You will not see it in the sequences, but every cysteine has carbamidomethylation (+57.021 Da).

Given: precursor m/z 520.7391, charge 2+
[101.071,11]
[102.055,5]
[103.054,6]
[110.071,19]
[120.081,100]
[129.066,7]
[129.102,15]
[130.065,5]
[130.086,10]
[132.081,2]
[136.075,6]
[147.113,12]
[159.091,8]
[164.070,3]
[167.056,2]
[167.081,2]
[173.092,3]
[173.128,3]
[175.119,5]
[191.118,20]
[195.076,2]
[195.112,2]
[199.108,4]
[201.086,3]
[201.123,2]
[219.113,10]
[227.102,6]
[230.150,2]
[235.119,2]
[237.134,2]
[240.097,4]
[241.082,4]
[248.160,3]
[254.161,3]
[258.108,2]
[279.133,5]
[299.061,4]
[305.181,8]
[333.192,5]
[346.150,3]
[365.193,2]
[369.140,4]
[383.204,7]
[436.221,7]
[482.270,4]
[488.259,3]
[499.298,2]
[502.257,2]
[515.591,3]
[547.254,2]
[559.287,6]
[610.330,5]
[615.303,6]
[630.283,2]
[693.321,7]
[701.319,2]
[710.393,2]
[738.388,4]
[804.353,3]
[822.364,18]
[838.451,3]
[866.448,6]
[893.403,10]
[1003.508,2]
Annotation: y1 +K 147.113; y2 +T 248.160; y3 +G 305.181; y4 +M 436.221; y6 +EQ 693.321; y7 +E 822.364; y8 +A 893.403; b2 +FA 219.113; y1-H2O 129.102; y1-NH3 130.086; y2-H2O 230.150; y5-NH3 547.254; y7-H2O 804.353; a2 191.118; int. AE-CO 173.092; int. AE 201.086; int. EQ-H2O 240.097; int. EQ 258.108; immonium Q 101.071; immonium E 102.055; immonium F 120.081
First choice: FAEEQMGTK
Posterior probability: 99%
Modifications: none; Calculated monoisotopic mass: 1039.4644 Da; Precursor mass error: -0.8 ppm; Explained intensity: 59%; Backbone bonds with an ion: 7 of 8; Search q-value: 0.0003; Observed mass: 1039.464 Da; Stretches of unproven order: E4-Q5
Further peaks fit a co-eluting peptide: RPEVQQQHPEWK, charge 3, m/z 521.27; its peaks: b2 254.161; y2 333.192; b3 383.204; b4 482.270; y4 559.287; b5 610.330; b6 738.388; b7 866.448; b8 1003.508

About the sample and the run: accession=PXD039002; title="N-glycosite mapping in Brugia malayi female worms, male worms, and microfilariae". The specimen is from Brugia malayi. Sample conditions: material: microfilariae; time: microfilariae; treatment: PNGase F deglycosylation in 18O water; extract: total tryptic peptides (no enrichment). Enzyme: trypsin. Run on Q Exactive, fragmented with HCD.